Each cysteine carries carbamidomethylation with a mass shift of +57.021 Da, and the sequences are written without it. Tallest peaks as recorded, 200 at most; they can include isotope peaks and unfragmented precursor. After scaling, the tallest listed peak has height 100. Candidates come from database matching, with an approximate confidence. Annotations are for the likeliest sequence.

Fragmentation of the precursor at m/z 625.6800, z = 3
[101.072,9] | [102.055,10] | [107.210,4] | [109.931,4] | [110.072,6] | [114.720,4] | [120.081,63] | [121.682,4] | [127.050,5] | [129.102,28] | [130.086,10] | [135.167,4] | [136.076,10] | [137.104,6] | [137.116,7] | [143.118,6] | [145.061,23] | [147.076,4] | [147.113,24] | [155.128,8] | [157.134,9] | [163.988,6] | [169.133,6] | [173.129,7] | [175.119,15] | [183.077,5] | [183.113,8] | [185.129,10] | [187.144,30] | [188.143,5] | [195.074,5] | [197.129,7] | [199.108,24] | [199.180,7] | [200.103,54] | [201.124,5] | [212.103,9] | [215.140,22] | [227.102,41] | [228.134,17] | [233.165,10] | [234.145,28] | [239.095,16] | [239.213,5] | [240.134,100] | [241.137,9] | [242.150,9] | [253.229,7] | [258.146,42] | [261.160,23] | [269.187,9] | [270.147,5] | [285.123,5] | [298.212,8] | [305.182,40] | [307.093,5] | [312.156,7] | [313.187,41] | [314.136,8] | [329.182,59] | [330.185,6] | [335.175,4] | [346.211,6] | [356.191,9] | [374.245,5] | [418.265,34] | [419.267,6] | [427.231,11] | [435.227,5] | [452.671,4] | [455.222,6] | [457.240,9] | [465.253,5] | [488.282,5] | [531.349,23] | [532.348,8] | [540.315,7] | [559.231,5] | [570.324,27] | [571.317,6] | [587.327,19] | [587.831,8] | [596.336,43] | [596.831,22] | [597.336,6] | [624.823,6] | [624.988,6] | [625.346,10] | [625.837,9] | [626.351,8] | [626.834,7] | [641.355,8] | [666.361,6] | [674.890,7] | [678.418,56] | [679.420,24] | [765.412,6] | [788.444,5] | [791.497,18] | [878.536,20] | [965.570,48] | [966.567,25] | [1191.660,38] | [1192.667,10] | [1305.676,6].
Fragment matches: 101.07 is immonium Q | 102.06 is immonium E | 120.08 is immonium F | 129.10 is y1-H2O | 130.09 is y1-NH3 | 145.06 is b1 | 147.11 is y1 | 157.13 is internal LA-CO | 185.13 is internal LA | 199.11 is internal PE-CO | 200.10 is internal AQ | 201.12 is y4-NH3++ | 212.10 is internal NP | 227.10 is internal PE | 228.13 is internal LN | 233.17 is internal LF-CO | 234.15 is y2 | 240.13 is b2-H2O | 241.14 is b2-H2O iso1 | 242.15 is internal QL | 258.15 is b2 | 261.16 is internal LF | 298.21 is internal IIA | 305.18 is y3 | 313.19 is internal LAQ | 314.14 is internal PES | 329.18 is b3 | 330.19 is b3 iso1 | 356.19 is internal QLN | 374.25 is internal LFI | 418.27 is y4 | 419.27 is y4 iso1 | 427.23 is internal AQLN | 435.23 is internal SSLF | 457.24 is b4 | 531.35 is y5 | 532.35 is y5 iso1 | 570.32 is b5 | 587.33 is y11-H2O++ | 587.83 is y11-H2O++ iso1 | 596.34 is y11++ | 666.36 is b6-H2O | 678.42 is y6 | 679.42 is y6 iso1 | 765.41 is y14-NH3++ | 791.50 is y7 | 878.54 is y8 | 965.57 is y9 | 966.57 is y9 iso1 | 1191.66 is y11 | 1192.67 is y11 iso1
Plausible peptides: {"[+43.0058]-TLAQLNPESSLFIIASK": "near certain"}
Mods: carbamylation on the N-terminus
Precursor mass error: +1.7 ppm
Matched intensity: 75%
Bonds covered: 15 of 16
Protein: Glucose-6-phosphate isomerase (GPI, P06744)
Species: Homo sapiens
Precursor neutral mass: 1874.018 Da
Stretches of unproven order: P7-E8

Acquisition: Organism(s): Homo sapiens. Sample details: material: prostate tissue, formalin-fixed paraffin-embedded; method: Super-SILAC spike-in standard, SAX fractionation, Q Exactive; extract: whole cell protein extract, FASP digest. Digestion protease: trypsin. Acquired with HCD fragmentation.